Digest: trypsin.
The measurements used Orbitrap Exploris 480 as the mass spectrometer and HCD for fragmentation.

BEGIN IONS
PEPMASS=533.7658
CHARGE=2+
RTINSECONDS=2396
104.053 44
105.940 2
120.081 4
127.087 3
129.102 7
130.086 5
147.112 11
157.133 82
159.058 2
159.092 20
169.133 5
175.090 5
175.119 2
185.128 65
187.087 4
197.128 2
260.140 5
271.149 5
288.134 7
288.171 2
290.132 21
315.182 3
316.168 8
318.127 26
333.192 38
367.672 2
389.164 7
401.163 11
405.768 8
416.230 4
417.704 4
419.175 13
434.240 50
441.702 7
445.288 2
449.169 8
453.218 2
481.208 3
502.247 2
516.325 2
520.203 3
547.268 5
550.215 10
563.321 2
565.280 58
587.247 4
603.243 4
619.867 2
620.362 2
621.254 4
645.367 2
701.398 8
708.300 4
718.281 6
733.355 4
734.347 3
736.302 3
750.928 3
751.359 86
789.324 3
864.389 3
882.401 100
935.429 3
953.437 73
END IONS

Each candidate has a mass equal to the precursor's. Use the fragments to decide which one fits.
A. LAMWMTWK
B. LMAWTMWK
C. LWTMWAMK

A, namely LAMWMTWK. Ion matches (b and y): 11 for A, 8 for B and 2 for C.

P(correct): 99%
Peaks accounted for:
104.053 → immonium M
129.102 → y1-H2O+
130.086 → y1-NH3+
147.112 → y1+
157.133 → a2+
159.092 → immonium W
185.128 → b2+
260.140 → internal TW-CO
288.134 → internal TW
288.171 → a3+
290.132 → internal MW-CO
315.182 → y2-H2O+
316.168 → b3+
318.127 → internal MW
333.192 → y2+
367.672 → y5-NH3++
389.164 → internal AMW
401.163 → internal WMT-H2O
416.230 → y3-H2O+
419.175 → internal WMT
434.240 → y3+
441.702 → y6++
449.169 → internal MWM
502.247 → b4+
520.203 → internal AMWM
547.268 → y4-H2O+
550.215 → internal MWMT
565.280 → y4+
733.355 → y5-H2O+
751.359 → y5+
864.389 → y6-H2O+
882.401 → y6+
935.429 → y7-H2O+
953.437 → y7+